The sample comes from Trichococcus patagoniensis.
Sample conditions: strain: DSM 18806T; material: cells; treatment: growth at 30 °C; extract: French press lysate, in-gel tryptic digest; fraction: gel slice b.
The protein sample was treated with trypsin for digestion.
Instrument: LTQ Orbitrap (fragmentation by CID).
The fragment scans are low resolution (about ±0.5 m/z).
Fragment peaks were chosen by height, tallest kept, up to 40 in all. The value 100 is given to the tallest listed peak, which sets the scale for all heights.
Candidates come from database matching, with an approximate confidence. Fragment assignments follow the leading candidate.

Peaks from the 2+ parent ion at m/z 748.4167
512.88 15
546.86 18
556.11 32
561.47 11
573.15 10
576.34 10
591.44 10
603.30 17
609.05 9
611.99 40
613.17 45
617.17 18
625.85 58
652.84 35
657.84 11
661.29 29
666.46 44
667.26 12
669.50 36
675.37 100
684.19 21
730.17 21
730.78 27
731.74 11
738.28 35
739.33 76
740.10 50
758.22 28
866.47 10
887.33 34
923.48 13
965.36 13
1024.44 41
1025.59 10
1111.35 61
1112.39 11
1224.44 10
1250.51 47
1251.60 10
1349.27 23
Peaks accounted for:
mz,ion
675.37,b13++
739.33,parent-H2O++
1111.35,y10+
625.85,b12++
1250.51,b12+
613.17,y11++
1024.44,y9+
669.50,y12++
738.28,b7+
887.33,y8+
556.11,y10++ or y5-NH3+
758.22,y7+
684.19,y6-NH3+
512.88,y9++
923.48,b9+
1112.39,y10+ isotope
1251.60,b12+ isotope
1224.44,y11+
576.34,b11++
573.15,y5+
1025.59,y9+ isotope
609.05,b6+
Top hit: ASLLSHEGKNNVVK (high)
PTMs: none | Chemical formula: C64H110N20O21 | Calculated mass: 1494.8154 Da | Mass error: +2.3 ppm | Explained intensity: 64% | Cleavages seen: 10 of 13 | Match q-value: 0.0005 | Source protein: Beta sliding clamp (C8U37_11353, A0A2T5IIJ4) | Protein positions: 279-292 | Protein's organism: Trichococcus patagoniensis | Stretches of unproven order: A1-S2, G8-K9